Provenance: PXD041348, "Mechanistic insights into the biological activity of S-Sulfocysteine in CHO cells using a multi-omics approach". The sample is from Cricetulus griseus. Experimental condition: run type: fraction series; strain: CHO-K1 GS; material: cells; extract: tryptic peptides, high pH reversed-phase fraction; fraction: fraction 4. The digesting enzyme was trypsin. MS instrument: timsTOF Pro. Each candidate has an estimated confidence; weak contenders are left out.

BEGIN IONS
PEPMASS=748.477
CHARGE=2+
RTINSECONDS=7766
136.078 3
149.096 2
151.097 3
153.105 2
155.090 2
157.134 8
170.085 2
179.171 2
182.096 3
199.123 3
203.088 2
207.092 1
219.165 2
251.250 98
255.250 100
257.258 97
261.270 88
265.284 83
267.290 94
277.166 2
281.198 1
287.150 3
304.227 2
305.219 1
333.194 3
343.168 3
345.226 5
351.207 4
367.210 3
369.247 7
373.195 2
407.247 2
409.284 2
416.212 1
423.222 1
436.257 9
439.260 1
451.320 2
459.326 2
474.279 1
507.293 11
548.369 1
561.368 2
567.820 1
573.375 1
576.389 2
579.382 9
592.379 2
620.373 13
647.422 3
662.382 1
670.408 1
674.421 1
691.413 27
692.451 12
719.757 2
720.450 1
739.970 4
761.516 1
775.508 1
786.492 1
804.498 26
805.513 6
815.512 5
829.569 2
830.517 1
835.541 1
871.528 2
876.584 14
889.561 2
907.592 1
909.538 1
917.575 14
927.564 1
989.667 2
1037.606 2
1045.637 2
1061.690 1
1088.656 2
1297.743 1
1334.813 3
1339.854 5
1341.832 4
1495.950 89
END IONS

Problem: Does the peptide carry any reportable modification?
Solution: Yes, as follows: a TMTpro tag on the N-terminus and a TMTpro tag on K8.

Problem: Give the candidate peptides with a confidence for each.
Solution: [TMTpro]-MAIALLQK[TMTpro] (prob. 0.99)

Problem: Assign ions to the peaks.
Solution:
- 451.320: y1
- 579.382: y2
- 876.584: y5
- 989.667: y6
- 436.257: b1
- 507.293: b2
- 620.373: b3
- 691.413: b4
- 804.498: b5
- 917.575: b6
- 1045.637: b7
- 561.368: y2-H2O
- 786.492: b5-H2O
- 592.379: a3
- 739.970: precursor-NH3++
- 1495.950: precursor

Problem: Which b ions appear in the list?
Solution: b1, b2, b3, b4, b5, b6 and b7.

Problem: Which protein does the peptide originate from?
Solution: Liver carboxylesterase 1-like protein (H671_3g9583, A0A061IFE2), residues 803 to 810; it is shared, with other genes numbering 3.